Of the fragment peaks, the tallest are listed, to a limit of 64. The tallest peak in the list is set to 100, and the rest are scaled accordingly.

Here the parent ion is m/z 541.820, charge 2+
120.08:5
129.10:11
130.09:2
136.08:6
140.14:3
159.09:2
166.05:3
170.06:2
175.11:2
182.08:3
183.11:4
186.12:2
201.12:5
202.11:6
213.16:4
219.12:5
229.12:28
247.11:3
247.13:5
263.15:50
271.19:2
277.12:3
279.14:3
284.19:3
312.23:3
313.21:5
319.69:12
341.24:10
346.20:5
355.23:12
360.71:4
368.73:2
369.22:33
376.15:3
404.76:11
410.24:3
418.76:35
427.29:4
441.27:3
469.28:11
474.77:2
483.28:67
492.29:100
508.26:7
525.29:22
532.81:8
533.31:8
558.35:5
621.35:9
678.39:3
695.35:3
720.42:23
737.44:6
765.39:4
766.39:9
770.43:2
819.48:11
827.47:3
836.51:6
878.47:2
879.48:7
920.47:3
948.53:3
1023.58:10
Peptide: RRPDLVVEV
P(correct): 99%
Modifications: none
Monoisotopic mass: 1081.6244 Da
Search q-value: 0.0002
Annotation: b8++ (483.28); b4++ (263.15); b7++ (418.76); b6++ (369.22); y2-H2O (229.12); b6-NH3 (720.42); b4 (525.29); b5++ (319.69); b7-NH3 (819.48); b5-NH3 (621.35); precursor-H2O++ M+1 (533.31); precursor-H2O++ (532.81); b4-NH3 (508.26); b7 (836.51); b6 (737.44); y5 (558.35); y3 (346.20); b2 (313.21); y2 (247.13); internal LV (213.16); b6-NH3++ (360.71); b7-NH3++ (410.24); internal LVV (312.23); internal LVVE (441.27); b8-NH3 (948.53); b8-NH3++ (474.77); y7 (770.43)

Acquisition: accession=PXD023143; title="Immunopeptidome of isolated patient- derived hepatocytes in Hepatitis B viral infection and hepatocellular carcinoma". Species sampled: Homo sapiens. Sample conditions: extract: HLA-I bound peptides (immunoprecipitation). Protease: none. Data were collected with HCD fragmentation on Orbitrap Fusion Lumos.